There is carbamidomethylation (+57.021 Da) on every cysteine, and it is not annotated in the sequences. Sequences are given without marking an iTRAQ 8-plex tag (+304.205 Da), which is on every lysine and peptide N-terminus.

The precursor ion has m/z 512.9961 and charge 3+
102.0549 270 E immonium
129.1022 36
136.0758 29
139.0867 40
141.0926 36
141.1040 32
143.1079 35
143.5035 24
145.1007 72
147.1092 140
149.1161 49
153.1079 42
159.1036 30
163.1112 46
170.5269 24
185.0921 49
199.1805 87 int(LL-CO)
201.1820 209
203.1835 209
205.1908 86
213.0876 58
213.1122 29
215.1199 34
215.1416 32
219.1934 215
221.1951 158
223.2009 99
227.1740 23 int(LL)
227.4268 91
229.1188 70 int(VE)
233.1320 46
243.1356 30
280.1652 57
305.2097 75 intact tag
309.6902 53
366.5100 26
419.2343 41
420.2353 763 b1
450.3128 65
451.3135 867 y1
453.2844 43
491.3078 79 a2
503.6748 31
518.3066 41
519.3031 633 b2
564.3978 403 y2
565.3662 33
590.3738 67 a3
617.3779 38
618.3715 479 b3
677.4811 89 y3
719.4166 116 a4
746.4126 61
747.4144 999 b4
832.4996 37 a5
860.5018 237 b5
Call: DVVELLLK (50%) / DVVELLIK (50%)
Leucine and isoleucine cannot be told apart here.

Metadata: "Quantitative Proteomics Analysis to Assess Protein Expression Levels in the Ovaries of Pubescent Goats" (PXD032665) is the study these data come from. The specimen is from Capra hircus. Experimental condition: strain: Anhui white goat; material: ovary; itraq mix: prepubertal and pubertal ovaries. Proteolysis: trypsin. The measurements were made on Q Exactive HF.